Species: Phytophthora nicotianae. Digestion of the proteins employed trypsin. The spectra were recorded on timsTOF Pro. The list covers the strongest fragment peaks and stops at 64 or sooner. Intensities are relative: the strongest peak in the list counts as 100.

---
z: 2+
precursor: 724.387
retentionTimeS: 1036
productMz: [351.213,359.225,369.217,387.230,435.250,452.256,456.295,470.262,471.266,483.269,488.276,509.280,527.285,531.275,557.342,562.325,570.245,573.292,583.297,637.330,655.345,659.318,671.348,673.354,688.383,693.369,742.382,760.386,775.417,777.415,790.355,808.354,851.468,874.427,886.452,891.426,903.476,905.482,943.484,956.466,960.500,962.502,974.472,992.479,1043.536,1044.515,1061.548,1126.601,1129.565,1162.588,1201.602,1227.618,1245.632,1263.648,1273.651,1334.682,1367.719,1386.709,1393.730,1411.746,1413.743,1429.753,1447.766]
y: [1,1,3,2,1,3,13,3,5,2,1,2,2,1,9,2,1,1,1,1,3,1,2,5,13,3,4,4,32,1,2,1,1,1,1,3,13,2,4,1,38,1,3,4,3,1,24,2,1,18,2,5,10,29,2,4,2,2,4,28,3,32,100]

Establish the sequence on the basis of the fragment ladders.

Precursor m/z = 724.387, charge = 2+, neutral mass = 1446.759 Da.

For the y series, read from the C-terminus and start from water plus a proton (19.018):
y? 456.295: +437.277 = a gap that this step does not resolve
y? 557.342: +101.047 = T
y? 688.383: +131.041 = M
y? 775.417: +87.034 = S
y? 903.476: +128.059 = Q
y? 960.500: +57.024 = G
y? 1061.548: +101.048 = T
y? 1162.588: +101.040 = T
y? 1263.648: +101.060 = T
y? 1334.682: +71.034 = A
What remains between the final y ion and the whole peptide (MH+)? 113.08 = L/I

b series (read from the N-terminus; start 1.007, a proton):
b? 387.230: +386.223 = a gap that this step does not resolve
b? 488.276: +101.046 = T
b? 673.354: +185.078 = possibly A + N, or G + Q
b? 760.386: +87.032 = S
b? 891.426: +131.040 = M
b? 992.479: +101.053 = T
b? 1273.651: +281.172 = a gap that this step does not resolve
From the last b ion to the whole peptide (MH+, less water): 156.11 = R

What the steps support is LATTTGQSMT[281.172 Da]R; they leave the rest open. L = Leu or Ile.

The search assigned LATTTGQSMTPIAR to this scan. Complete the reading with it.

- PIA: calculated 281.174, observed 281.172
Its calculated mass is 1446.750 Da, and the precursor gives 1446.759.

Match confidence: almost certain, 99%
Ions assigned: 1447.766: precursor; 960.500: y9; 775.417: y7; 1263.648: y12; 1061.548: y10; 1162.588: y11; 456.295: y4; 903.476: y8; 688.383: y6; 1245.632: y12-H2O; 557.342: y5; 673.354: b7; 1334.682: y13; 992.479: b10; 760.386: b8; 742.382: b8-H2O; 943.484: y9-NH3; 470.262: b5-H2O; 974.472: b10-H2O; 655.345: b7-H2O; 369.217: b4-H2O; 1043.536: y10-H2O; 891.426: b9; 671.348: y6-NH3; 387.230: b4; 527.285: b6-H2O; 1273.651: b13; 488.276: b5; 886.452: y8-NH3; 1044.515: y10-NH3; 573.292: y11-NH3^2; 531.275: y10^2